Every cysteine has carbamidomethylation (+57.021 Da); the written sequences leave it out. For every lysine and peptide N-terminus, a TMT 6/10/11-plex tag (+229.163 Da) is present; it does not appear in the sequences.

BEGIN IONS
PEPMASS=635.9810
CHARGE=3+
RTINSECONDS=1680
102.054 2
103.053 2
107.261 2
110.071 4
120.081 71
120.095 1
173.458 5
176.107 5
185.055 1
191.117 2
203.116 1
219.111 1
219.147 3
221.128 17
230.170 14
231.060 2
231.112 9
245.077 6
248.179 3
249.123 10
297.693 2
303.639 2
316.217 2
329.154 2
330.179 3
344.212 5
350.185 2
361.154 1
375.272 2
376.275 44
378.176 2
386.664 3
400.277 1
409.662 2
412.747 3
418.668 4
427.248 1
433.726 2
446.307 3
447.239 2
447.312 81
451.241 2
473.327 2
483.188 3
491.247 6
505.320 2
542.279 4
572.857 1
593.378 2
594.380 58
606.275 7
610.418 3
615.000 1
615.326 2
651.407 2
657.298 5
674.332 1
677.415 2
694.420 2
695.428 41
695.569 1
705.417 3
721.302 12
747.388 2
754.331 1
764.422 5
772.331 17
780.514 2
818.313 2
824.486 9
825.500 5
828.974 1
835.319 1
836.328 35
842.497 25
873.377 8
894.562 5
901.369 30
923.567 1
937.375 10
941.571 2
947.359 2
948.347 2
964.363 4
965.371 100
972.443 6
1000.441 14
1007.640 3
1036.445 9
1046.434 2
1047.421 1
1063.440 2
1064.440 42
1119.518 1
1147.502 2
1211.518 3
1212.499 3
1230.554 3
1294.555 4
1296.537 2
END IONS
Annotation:
  376.275 y1
  447.312 y2
  594.380 y3
  297.693 y3²⁺
  695.428 y4
  842.497 y5
  941.571 y6
  344.212 b1
  491.247 b2
  606.275 b3
  721.302 b4
  836.328 b5
  965.371 b6
  1064.440 b7
  1211.518 b8
  677.415 y4-H2O
  824.486 y5-H2O
  412.747 y5-H2O²⁺
  427.248 b2-CH4SO
  542.279 b3-CH4SO
  772.331 b5-CH4SO
  818.313 b5-H2O
  901.369 b6-CH4SO
  947.359 b6-H2O
  948.347 b6-NH3
  1000.441 b7-CH4SO
  1046.434 b7-H2O
  1047.421 b7-NH3
  1147.502 b8-CH4SO
  1294.555 b9-H2O
  316.217 a1
  937.375 a6
  1036.445 a7
  191.117 FA-CO internal
  219.111 FA internal
  221.128 FT-CO internal
  231.060 DD internal
  231.112 FT-H2O internal
  245.077 DE internal
  249.123 FT internal
  102.054 immonium E
  120.081 immonium F
  230.170 whole tag
ID: NM[Oxidation]DDDEVFTFAK
Assignment confidence: almost certain, 99%
PTMs: oxidation on M2 | Formula: C78[13C]8H130N16[15N]2O28S | Monoisotopic mass: 1904.9232 Da | Error: -1.1 ppm | Bond coverage: 11 of 11 | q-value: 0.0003 | Observed mass: 1904.921 Da | Order not shown by the fragments: none

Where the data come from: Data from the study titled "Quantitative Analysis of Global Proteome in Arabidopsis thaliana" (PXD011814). The sample material stems from Arabidopsis thaliana. Conditions of this sample: material: seedling. Enzyme: trypsin. Recorded with HCD fragmentation (instrument: Q Exactive).